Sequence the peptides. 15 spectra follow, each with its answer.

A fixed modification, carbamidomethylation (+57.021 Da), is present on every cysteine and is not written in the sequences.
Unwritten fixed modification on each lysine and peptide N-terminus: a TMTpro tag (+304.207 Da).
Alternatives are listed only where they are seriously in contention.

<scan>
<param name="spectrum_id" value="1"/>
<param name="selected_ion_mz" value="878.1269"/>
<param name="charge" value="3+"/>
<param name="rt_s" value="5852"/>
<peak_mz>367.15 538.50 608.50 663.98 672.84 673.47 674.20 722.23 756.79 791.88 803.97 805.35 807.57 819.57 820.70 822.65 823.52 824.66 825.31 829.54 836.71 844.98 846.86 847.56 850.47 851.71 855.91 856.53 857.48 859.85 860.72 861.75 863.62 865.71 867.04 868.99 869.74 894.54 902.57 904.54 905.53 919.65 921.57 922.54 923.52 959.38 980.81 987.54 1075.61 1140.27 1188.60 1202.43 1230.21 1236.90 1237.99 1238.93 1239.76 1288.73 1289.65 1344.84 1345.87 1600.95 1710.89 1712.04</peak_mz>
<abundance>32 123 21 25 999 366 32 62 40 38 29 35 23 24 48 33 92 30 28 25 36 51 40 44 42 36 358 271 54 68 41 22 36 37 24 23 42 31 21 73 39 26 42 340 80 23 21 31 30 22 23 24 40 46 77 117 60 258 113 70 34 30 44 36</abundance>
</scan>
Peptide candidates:
1. SSENTVPPGDPGDKYSAFR [probable, 90%]
Peaks accounted for: 538.50 (y6 2+); 608.50 (b3); 672.84 (y9 2+); 807.57 (y12 2+); 823.52 (b5); 824.66 (b5 iso1); 855.91 (y13 2+); 894.54 (a6); 904.54 (b6-H2O); 922.54 (b6); 923.52 (b6 iso1); 1075.61 (y6); 1288.73 (b10); 1289.65 (b10 iso1); 1344.84 (y9); 1345.87 (y9 iso1); 1710.89 (y13); 1712.04 (y13 iso1)

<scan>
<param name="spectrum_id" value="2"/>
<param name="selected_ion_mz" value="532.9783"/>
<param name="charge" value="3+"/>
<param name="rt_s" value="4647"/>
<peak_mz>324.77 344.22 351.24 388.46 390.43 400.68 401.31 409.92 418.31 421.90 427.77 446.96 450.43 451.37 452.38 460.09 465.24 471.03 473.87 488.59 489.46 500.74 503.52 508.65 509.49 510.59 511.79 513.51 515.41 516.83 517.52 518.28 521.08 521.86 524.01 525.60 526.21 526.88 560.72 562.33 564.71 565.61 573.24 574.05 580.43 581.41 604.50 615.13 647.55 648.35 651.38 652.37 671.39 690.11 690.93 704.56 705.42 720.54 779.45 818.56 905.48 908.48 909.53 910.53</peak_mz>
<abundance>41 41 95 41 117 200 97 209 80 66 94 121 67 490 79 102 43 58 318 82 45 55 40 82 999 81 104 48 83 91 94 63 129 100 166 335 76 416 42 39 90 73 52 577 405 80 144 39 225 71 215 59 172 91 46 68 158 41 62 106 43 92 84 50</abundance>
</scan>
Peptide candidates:
1. NNATLQAEK [secure, 99%]
Peaks accounted for: 390.43 (y4 2+); 409.92 (b5 2+); 446.96 (y5 2+); 451.37 (y1); 452.38 (y1 iso1); 473.87 (b6 2+); 509.49 (b7 2+); 515.41 (b2-H2O); 524.01 (y7-H2O 2+); 526.88 (p-H2O 3+); 574.05 (b8 2+); 580.43 (y2); 581.41 (y2 iso1); 604.50 (b3); 651.38 (y3); 652.37 (y3 iso1); 705.42 (b4); 779.45 (y4); 818.56 (b5)

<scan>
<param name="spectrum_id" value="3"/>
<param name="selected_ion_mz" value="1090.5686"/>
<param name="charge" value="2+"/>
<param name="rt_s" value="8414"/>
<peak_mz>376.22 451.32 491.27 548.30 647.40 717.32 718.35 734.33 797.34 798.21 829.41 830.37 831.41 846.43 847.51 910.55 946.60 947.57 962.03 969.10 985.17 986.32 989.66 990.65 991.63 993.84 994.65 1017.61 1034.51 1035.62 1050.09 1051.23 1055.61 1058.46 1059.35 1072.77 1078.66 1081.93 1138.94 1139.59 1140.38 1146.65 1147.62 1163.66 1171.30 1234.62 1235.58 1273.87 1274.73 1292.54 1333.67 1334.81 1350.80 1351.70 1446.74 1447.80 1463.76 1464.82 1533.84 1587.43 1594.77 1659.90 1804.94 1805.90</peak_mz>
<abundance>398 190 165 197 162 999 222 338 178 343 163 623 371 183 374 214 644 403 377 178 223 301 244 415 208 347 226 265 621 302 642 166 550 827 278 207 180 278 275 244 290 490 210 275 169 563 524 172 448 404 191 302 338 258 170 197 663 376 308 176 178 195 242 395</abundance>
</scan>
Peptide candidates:
1. NEVSLVAEGFLPEDGSGR [secure, 99%]
Peaks accounted for: 376.22 (y4); 491.27 (y5); 548.30 (b2); 647.40 (b3); 717.32 (y7); 718.35 (y7 iso1); 734.33 (b4); 829.41 (b5-H2O); 830.37 (y8); 831.41 (y8 iso1); 847.51 (b5); 946.60 (b6); 947.57 (b6 iso1); 989.66 (a7); 1017.61 (b7); 1034.51 (y10); 1035.62 (y10 iso1); 1146.65 (b8); 1147.62 (b8 iso1); 1163.66 (y11); 1234.62 (y12); 1235.58 (y12 iso1); 1333.67 (y13); 1350.80 (b10); 1351.70 (b10 iso1); 1446.74 (y14); 1463.76 (b11); 1464.82 (b11 iso1); 1533.84 (y15); 1804.94 (b14)

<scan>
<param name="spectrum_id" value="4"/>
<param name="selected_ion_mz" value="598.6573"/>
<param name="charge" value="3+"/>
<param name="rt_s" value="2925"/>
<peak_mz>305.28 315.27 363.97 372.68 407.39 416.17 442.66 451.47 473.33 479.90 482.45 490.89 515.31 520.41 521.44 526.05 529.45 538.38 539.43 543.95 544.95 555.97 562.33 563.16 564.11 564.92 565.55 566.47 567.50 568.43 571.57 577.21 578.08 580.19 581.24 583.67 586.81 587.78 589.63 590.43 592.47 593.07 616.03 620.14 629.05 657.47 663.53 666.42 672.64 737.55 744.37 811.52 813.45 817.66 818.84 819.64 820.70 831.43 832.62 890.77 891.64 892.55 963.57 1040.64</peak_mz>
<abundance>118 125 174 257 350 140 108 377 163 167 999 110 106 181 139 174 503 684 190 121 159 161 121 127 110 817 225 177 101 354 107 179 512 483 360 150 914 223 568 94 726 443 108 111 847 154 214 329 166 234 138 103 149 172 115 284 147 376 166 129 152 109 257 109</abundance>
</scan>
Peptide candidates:
1. TNHSSPEAQSK [secure, 99%]
Peaks accounted for: 372.68 (b4 2+); 407.39 (b5-H2O 2+); 416.17 (b5 2+); 451.47 (y1); 482.45 (y6 2+); 526.05 (y7 2+); 529.45 (b7 2+); 538.38 (y2); 539.43 (y2 iso1); 555.97 (b8-H2O 2+); 564.92 (b8 2+); 593.07 (p-H2O 3+); 629.05 (b9 2+); 657.47 (b3); 663.53 (b10-H2O 2+); 666.42 (y3); 672.64 (b10 2+); 737.55 (y4); 744.37 (b4); 813.45 (b5-H2O); 831.43 (b5); 832.62 (b5 iso1); 963.57 (y6)

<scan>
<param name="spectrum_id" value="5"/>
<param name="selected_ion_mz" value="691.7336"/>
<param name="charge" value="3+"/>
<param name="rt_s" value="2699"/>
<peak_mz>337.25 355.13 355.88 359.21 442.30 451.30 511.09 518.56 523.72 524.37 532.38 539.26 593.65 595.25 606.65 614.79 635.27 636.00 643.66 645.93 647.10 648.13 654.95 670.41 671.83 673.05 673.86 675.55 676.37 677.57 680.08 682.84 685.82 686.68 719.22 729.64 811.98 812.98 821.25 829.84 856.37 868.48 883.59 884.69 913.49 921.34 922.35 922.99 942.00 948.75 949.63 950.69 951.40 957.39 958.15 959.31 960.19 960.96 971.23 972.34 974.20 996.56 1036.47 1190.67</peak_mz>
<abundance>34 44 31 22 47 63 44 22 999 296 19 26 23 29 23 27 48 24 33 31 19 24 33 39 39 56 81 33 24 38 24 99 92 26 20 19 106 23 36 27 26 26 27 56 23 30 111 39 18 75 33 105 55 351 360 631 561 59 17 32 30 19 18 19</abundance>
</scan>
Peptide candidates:
1. GSSTSGSQGHKK [probable, 90%]
Peaks accounted for: 451.30 (y1); 675.55 (y7 2+); 685.82 (p-H2O 3+); 811.98 (b11 2+); 868.48 (b7); 883.59 (y2); 996.56 (b8); 1190.67 (b10)

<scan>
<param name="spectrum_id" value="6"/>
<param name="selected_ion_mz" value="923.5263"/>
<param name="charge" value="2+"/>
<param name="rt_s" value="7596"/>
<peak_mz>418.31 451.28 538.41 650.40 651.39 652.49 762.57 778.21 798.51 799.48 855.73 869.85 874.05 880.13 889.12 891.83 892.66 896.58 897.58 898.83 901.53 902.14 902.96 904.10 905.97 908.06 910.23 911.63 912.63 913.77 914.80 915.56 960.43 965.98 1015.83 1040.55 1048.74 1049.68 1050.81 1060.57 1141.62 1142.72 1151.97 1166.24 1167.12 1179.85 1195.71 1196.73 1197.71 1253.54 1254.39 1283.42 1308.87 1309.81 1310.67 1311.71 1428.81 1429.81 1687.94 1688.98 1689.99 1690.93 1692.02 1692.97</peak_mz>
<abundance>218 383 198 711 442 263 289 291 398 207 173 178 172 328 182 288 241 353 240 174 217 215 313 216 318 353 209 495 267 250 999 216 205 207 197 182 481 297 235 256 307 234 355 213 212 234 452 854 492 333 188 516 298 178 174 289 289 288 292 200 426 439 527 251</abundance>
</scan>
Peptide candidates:
1. LTSVTLEMESK [secure, 99%]
Peaks accounted for: 418.31 (b1); 451.28 (y1); 538.41 (y2); 798.51 (y4); 799.48 (y4 iso1); 901.53 (b6-H2O); 914.80 (p-H2O 2+); 1040.55 (y6); 1048.74 (b7); 1049.68 (b7 iso1); 1141.62 (y7); 1142.72 (y7 iso1); 1179.85 (b8); 1308.87 (b9); 1309.81 (b9 iso1); 1428.81 (y10); 1429.81 (y10 iso1)

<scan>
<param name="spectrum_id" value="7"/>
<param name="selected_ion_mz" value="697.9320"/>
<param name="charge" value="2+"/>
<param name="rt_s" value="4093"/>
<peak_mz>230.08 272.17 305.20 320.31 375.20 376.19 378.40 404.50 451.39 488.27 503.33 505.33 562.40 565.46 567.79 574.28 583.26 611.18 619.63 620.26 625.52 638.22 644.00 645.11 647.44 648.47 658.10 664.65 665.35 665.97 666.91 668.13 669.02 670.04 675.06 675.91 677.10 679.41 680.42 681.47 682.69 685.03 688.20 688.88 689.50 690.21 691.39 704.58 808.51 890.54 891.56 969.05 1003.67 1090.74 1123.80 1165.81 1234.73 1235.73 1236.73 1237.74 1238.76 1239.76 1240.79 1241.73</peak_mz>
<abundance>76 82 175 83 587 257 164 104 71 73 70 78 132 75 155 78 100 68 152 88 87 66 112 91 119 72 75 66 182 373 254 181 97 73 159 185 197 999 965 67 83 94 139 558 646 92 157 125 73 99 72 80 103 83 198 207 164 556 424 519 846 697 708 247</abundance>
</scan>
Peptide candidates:
1. SLGEKPR [probable, 90%]
Peaks accounted for: 272.17 (y2); 488.27 (b2-NH3); 505.33 (b2); 562.40 (b3); 688.88 (p-H2O 2+); 691.39 (b4); 704.58 (y3); 890.54 (y5); 891.56 (y5 iso1); 1003.67 (y6); 1123.80 (b5)

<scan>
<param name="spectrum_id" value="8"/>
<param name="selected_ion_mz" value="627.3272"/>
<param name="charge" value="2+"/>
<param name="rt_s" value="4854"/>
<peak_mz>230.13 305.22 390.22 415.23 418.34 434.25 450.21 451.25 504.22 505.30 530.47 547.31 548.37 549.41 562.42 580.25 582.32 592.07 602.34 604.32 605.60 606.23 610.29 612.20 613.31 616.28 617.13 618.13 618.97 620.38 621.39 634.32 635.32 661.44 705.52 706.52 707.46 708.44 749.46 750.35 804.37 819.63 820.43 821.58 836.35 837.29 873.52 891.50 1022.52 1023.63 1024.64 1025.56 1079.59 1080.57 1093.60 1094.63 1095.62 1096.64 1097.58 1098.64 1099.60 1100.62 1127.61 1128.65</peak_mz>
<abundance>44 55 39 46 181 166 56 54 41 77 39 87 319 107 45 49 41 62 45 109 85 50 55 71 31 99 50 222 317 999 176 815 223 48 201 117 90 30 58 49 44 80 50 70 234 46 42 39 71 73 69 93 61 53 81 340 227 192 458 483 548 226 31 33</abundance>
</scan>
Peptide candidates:
1. LSDSPSMGR [secure, 99%]
Peaks accounted for: 418.34 (b1); 450.21 (y4); 505.30 (b2); 547.31 (y5); 602.34 (b3-H2O); 616.28 (y6-H2O); 617.13 (y6-H2O iso1); 618.13 (p-H2O 2+); 620.38 (b3); 621.39 (b3 iso1); 634.32 (y6); 635.32 (y6 iso1); 707.46 (b4); 708.44 (b4 iso1); 749.46 (y7); 804.37 (b5); 836.35 (y8); 837.29 (y8 iso1); 873.52 (b6-H2O); 891.50 (b6); 1022.52 (b7); 1079.59 (b8); 1080.57 (b8 iso1)

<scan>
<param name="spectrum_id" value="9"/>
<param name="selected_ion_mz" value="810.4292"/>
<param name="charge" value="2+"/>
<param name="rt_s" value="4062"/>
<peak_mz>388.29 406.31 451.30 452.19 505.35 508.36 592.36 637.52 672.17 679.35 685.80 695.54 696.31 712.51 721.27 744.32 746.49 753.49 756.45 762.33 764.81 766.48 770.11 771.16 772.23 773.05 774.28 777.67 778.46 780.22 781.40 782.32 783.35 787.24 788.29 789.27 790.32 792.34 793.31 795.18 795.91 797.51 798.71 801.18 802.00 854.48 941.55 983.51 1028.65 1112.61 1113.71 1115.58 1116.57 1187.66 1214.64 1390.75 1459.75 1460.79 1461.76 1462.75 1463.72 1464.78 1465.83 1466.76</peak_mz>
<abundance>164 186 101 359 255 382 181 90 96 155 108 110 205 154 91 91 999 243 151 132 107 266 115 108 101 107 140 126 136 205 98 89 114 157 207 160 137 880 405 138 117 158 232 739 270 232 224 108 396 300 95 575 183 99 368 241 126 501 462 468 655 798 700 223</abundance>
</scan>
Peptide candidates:
1. TVSSSGCEGK [secure, 99%]
Peaks accounted for: 406.31 (b1); 451.30 (y1); 505.35 (b2); 508.36 (y2); 592.36 (b3); 637.52 (y3); 679.35 (b4); 766.48 (b5); 797.51 (y4); 801.18 (p-H2O 2+); 854.48 (y5); 941.55 (y6); 983.51 (b7); 1028.65 (y7); 1112.61 (b8); 1113.71 (b8 iso1); 1115.58 (y8); 1116.57 (y8 iso1); 1214.64 (y9)

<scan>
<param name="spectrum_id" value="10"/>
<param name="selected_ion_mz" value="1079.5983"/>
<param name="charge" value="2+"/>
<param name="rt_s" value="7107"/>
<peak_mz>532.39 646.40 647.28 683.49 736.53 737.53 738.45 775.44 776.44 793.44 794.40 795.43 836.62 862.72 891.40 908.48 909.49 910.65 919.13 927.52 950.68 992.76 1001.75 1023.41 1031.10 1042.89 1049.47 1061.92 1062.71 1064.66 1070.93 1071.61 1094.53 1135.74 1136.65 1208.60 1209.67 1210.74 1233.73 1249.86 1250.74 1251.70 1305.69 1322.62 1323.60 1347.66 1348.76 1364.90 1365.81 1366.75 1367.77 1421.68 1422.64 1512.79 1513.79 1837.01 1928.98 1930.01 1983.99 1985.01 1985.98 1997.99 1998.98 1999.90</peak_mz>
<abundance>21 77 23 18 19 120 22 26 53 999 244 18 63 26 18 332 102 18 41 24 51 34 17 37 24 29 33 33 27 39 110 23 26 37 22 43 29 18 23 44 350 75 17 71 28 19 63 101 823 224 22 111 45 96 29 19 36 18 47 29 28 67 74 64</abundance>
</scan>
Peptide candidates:
1. KVNNADDFPNLFR [secure, 99%]
Peaks accounted for: 532.39 (y4-NH3); 646.40 (y5); 647.28 (y5 iso1); 737.53 (b1); 738.45 (b1 iso1); 775.44 (y6-H2O); 776.44 (y6-NH3); 793.44 (y6); 794.40 (y6 iso1); 836.62 (b2); 891.40 (y7-NH3); 908.48 (y7); 909.49 (y7 iso1); 950.68 (b3); 1023.41 (y8); 1064.66 (b4); 1070.93 (p-H2O 2+); 1094.53 (y9); 1135.74 (b5); 1136.65 (b5 iso1); 1208.60 (y10); 1209.67 (y10 iso1); 1233.73 (b6-NH3); 1250.74 (b6); 1251.70 (b6 iso1); 1322.62 (y11); 1323.60 (y11 iso1); 1348.76 (b7-NH3); 1365.81 (b7); 1366.75 (b7 iso1); 1421.68 (y12); 1422.64 (y12 iso1); 1512.79 (b8); 1513.79 (b8 iso1); 1837.01 (b11); 1983.99 (b12); 1985.01 (b12 iso1)

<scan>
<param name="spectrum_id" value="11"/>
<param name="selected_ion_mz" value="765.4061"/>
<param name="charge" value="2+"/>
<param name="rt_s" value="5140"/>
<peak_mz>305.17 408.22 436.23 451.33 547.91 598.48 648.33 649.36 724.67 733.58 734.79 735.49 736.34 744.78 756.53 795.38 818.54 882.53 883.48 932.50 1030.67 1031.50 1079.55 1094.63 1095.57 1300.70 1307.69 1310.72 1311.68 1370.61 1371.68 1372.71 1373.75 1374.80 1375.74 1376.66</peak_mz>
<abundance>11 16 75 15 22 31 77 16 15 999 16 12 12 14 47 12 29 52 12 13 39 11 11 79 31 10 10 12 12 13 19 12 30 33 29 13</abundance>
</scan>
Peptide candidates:
1. MPDM[Oxidation]HFK [secure, 99%]
Peaks accounted for: 436.23 (b1); 451.33 (y1); 547.91 (y6 2+); 598.48 (y2); 648.33 (b3); 649.36 (b3 iso1); 735.49 (y3); 756.53 (p-H2O 2+); 795.38 (b4); 882.53 (y4); 883.48 (y4 iso1); 932.50 (b5); 1079.55 (b6); 1094.63 (y6); 1095.57 (y6 iso1)

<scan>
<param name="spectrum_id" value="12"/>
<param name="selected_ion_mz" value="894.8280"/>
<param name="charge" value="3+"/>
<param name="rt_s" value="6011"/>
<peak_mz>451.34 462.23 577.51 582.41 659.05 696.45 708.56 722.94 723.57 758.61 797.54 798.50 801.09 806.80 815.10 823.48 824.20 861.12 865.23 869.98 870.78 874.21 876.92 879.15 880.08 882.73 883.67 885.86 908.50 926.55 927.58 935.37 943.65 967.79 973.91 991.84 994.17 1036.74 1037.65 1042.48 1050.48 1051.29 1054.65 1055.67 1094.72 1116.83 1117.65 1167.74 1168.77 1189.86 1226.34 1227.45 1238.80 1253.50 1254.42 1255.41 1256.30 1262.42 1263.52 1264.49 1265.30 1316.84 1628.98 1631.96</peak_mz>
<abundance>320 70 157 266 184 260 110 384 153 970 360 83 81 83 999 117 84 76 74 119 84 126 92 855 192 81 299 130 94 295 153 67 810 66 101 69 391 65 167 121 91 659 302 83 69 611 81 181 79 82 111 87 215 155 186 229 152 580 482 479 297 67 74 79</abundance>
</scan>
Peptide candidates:
1. GKETEYQALQETNMK [secure, 99%]
Peaks accounted for: 451.34 (y1); 462.23 (b3 2+); 577.51 (b5 2+); 582.41 (y2); 659.05 (b6 2+); 696.45 (y3); 722.94 (b7 2+); 758.61 (b8 2+); 797.54 (y4); 798.50 (y4 iso1); 815.10 (b9 2+); 879.15 (b10 2+); 908.50 (y5-H2O); 926.55 (y5); 927.58 (y5 iso1); 943.65 (b11 2+); 994.17 (b12 2+); 1036.74 (y6-H2O); 1037.65 (y6-NH3); 1051.29 (b13 2+); 1054.65 (y6); 1055.67 (y6 iso1); 1116.83 (b14 2+); 1167.74 (y7); 1168.77 (y7 iso1); 1238.80 (y8); 1316.84 (b6); 1628.98 (b9)

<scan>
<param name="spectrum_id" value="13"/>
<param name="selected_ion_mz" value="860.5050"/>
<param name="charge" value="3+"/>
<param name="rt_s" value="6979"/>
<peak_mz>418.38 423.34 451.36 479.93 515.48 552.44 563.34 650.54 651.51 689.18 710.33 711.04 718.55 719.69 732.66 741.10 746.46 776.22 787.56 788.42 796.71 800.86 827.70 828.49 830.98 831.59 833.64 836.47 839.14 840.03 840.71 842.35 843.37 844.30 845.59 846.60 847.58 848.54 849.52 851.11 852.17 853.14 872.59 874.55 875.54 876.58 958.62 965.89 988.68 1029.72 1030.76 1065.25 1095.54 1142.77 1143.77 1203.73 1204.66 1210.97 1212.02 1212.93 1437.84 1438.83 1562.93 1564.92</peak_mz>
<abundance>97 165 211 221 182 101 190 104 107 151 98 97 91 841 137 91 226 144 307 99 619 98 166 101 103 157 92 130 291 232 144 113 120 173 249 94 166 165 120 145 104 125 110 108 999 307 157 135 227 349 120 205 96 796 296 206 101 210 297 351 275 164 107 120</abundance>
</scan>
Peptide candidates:
1. SGSPIVLALPHSQLPQAQK [secure, 99%]
Peaks accounted for: 451.36 (y1); 650.54 (y3); 689.18 (b11 2+); 719.69 (y10 2+); 732.66 (b12 2+); 746.46 (b5); 776.22 (y11 2+); 787.56 (b13-H2O 2+); 796.71 (b13 2+); 845.59 (b6); 846.60 (b6 iso1); 853.14 (b14 2+); 875.54 (y5); 876.58 (y5 iso1); 958.62 (b7); 988.68 (y6); 1029.72 (b8); 1030.76 (b8 iso1); 1065.25 (b18 2+); 1142.77 (b9); 1143.77 (b9 iso1); 1203.73 (y8); 1204.66 (y8 iso1); 1437.84 (y10); 1438.83 (y10 iso1)

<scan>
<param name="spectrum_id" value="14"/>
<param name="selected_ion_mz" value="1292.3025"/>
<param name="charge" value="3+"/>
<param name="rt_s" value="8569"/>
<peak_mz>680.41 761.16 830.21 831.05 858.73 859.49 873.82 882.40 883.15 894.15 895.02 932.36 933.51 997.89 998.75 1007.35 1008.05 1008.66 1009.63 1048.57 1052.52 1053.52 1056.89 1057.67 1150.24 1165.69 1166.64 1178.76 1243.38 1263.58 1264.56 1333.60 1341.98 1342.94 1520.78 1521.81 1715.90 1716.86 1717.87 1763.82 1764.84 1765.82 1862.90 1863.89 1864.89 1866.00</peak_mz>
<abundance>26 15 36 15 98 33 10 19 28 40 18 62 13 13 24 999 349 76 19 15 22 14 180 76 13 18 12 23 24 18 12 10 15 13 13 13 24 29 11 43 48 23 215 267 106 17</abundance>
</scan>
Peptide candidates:
1. SGQDQLDSQQEGWVPEAGPGPLELGSEVSTSVMR [probable, 90%]
Peaks accounted for: 680.41 (y6); 830.21 (y16 2+); 858.73 (y17 2+); 894.15 (y18 2+); 1007.35 (y20 2+); 1048.57 (b7); 1052.52 (y10); 1053.52 (y10 iso1); 1056.89 (y21 2+); 1520.78 (b11); 1521.81 (b11 iso1); 1715.90 (y17); 1716.86 (y17 iso1); 1763.82 (b13); 1764.84 (b13 iso1); 1862.90 (b14); 1863.89 (b14 iso1)

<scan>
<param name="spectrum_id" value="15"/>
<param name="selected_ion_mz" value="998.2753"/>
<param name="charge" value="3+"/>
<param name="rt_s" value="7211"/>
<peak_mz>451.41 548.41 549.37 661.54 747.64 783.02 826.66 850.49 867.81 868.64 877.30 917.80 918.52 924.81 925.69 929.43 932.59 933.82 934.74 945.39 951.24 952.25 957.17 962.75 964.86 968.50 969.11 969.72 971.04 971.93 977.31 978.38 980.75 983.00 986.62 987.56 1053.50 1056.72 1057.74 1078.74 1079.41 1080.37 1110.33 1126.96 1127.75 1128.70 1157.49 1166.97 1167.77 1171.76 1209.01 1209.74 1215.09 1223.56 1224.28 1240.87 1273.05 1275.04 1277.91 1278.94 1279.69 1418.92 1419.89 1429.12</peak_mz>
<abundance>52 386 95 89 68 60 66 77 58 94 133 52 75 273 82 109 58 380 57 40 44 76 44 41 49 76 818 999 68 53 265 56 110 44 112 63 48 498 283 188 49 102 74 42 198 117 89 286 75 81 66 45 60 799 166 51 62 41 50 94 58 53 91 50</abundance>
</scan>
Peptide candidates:
1. KQQSTALQASTLAPANLLPK [secure, 99%]
Peaks accounted for: 451.41 (y1); 548.41 (y2); 549.37 (y2 iso1); 661.54 (y3); 747.64 (b8 2+); 783.02 (b9 2+); 826.66 (b10 2+); 877.30 (b11 2+); 924.81 (b12-H2O 2+); 933.82 (b12 2+); 957.17 (y16 2+); 969.11 (b13 2+); 1056.72 (y7); 1057.74 (y7 iso1); 1110.33 (b16 2+); 1127.75 (y8); 1166.97 (b17 2+); 1223.56 (b18 2+); 1240.87 (y9)

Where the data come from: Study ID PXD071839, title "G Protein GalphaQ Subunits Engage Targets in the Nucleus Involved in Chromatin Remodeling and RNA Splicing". Source species: Homo sapiens. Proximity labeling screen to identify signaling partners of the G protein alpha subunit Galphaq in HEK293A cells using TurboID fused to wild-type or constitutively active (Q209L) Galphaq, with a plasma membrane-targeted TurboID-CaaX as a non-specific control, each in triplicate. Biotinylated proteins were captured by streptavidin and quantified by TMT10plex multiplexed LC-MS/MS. The sample: strain: HEK293A; material: cells; extract: streptavidin pulldown of biotinylated proteins; multiplexed conditions: Galphaq(Q209L)-TurboID, Galphaq(wild type)-TurboID, TurboID-CaaX control. The proteins were cleaved with trypsin. MS/MS on Orbitrap Fusion, fragmentation by CID. Low-resolution MS/MS; allow 0.5 m/z on fragment masses.